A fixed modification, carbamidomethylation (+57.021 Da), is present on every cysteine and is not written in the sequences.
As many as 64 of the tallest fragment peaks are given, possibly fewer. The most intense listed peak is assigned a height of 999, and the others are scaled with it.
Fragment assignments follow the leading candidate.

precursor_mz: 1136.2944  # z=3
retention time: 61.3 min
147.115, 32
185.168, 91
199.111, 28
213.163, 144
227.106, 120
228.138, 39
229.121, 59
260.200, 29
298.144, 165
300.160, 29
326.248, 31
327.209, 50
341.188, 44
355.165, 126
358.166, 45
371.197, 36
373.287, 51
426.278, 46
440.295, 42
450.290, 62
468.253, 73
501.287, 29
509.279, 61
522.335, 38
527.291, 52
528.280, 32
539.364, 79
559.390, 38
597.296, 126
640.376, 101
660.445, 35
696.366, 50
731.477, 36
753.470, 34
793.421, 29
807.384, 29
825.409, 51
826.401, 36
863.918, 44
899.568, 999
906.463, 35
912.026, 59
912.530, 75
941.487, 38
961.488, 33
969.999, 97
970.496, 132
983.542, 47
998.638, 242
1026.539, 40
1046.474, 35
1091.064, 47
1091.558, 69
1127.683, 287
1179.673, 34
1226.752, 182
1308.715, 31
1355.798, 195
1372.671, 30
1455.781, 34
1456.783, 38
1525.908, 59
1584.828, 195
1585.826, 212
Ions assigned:
147.115  y1
260.200  y2
373.287  y3
559.390  y5
660.445  y6
731.477  y7
899.568  y9
450.290  y9 2+
998.638  y10
1127.683  y11
1226.752  y12
1355.798  y13
1525.908  y15
912.026  y18 2+
213.163  b2
326.248  b3
440.295  b4
539.364  b5
983.542  b9
1179.673  b11
1308.715  b12
1455.781  b13
1584.828  b14
941.487  b17 2+
969.999  b18 2+
1026.539  b19 2+
1091.064  b20 2+
522.335  b5-NH3
961.488  b18-NH3 2+
185.168  a2
199.111  int EP-CO
227.106  int EP
228.138  int LN
229.121  int VE
298.144  int PEA
300.160  int GIE
327.209  int VLN
341.188  int PAAT
355.165  int PEAG
358.166  int EVE
371.197  int EAGI
426.278  int VLNV
468.253  int PEAGI
527.291  int PAATSV
597.296  int PEAGIE
912.530  y18 2+ isotope
970.496  b18 2+ isotope
1091.558  b20 2+ isotope
1456.783  b13 isotope
1585.826  b14 isotope
Putative peptide: LVLNVGYSHPVEFEPEAGIEVEVPAATSVIIK
Estimated probability: 0.99
Mass error: +15.9 ppm
Share of listed intensity explained: 89%
Cleavages seen: 22 of 31
Source protein: Large ribosomal subunit protein uL6 (rplF, A0A1D2LJB4)
Protein positions: 104-135

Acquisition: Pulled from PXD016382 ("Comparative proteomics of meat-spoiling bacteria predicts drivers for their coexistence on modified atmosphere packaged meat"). Recorded for this sample: material: bacterial cells; medium: meat simulation medium; time: exponential growth phase. Protease: trypsin. Spectra were recorded on Q Exactive HF-X using HCD fragmentation.